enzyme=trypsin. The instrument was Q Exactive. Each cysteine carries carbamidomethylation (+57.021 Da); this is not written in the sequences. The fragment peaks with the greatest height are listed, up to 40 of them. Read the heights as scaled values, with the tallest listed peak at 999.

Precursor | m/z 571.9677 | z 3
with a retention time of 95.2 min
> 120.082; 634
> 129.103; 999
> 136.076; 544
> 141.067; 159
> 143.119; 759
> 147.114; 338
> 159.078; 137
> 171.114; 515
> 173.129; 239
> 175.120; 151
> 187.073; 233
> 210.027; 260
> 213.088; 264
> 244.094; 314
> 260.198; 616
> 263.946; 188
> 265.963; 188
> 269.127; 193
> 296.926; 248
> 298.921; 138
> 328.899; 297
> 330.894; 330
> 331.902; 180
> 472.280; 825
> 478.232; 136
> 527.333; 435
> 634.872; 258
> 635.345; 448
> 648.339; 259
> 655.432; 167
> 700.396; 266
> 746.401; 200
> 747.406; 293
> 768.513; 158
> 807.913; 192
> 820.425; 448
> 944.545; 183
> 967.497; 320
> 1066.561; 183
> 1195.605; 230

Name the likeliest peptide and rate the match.
  VAGYKEVFGQYPDIK (0.99)

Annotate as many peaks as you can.
y1 +K = 147.114 | y2 +I = 260.198 | y4 +PD = 472.280 | y5 +Y = 635.345 | y7 +GQ = 820.425 | y8 +F = 967.497 | y9 +V = 1066.561 | y10 +E = 1195.605 | y14++ = 807.913 | b2 +VA = 171.114 | b6 = 648.339 | b7 +V = 747.406 | y1-H2O = 129.103 | a2 = 143.119 | PD internal = 213.088 | GYKE internal = 478.232 | imm(F) = 120.082 | imm(Y) = 136.076

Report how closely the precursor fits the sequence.
+2.3 ppm, based on a calculated m/z of 571.9664.

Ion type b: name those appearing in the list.
b2, b6 and b7.

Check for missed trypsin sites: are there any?
Yes, 1; the enzyme did not cut after K5.

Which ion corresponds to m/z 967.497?
The peak at m/z 967.497 is assigned to y8, which represents the last 8 residues (FGQYPDIK), charge 1+.